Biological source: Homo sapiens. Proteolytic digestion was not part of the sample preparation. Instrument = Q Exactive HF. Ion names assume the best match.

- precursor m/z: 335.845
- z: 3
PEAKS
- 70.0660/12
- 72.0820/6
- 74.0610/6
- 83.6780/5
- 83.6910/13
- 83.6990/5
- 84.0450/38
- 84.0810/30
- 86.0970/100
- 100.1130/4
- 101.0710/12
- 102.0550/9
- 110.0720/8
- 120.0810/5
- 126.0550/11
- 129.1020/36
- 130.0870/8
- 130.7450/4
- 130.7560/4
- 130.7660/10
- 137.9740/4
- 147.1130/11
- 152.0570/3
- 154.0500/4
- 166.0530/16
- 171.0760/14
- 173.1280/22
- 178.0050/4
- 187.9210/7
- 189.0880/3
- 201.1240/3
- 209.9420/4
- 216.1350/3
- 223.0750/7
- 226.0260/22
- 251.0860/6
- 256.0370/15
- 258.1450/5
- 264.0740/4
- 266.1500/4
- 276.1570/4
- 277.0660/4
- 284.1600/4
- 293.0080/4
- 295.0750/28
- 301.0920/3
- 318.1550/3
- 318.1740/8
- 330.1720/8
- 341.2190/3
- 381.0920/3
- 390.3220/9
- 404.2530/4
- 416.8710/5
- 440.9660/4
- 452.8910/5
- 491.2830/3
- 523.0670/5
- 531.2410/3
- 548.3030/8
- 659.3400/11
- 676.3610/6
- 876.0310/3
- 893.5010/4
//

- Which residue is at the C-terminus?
  Lysine (K)

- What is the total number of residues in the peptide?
  Its length is 9 residues.

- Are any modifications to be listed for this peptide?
  None to report.

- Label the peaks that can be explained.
  147.1130 = y1 +K | 74.0610 = y1++ | 276.1570 = y2 +E | 404.2530 = y3 +K | 491.2830 = y4 +S | 548.3030 = y5 +G | 676.3610 = y6 +Q | 330.1720 = b3 +ESI | 129.1020 = y1-H2O | 130.0870 = y1-NH3 | 258.1450 = y2-H2O | 659.3400 = y6-NH3 | 102.0550 = a1 | 189.0880 = a2 | 84.0450 = E-H2O immonium | 84.0810 = K-NH3 immonium | 86.0970 = L/I immonium | 101.0710 = Q immonium

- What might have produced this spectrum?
  ESIQGSKEK, 99%

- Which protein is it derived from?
  WASH complex subunit 2A (WASHC2A, Q641Q2), residues 920 to 928 (shared; other genes: 1).

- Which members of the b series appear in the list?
  b3.

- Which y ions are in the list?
  y1, y2, y3, y4, y5 and y6.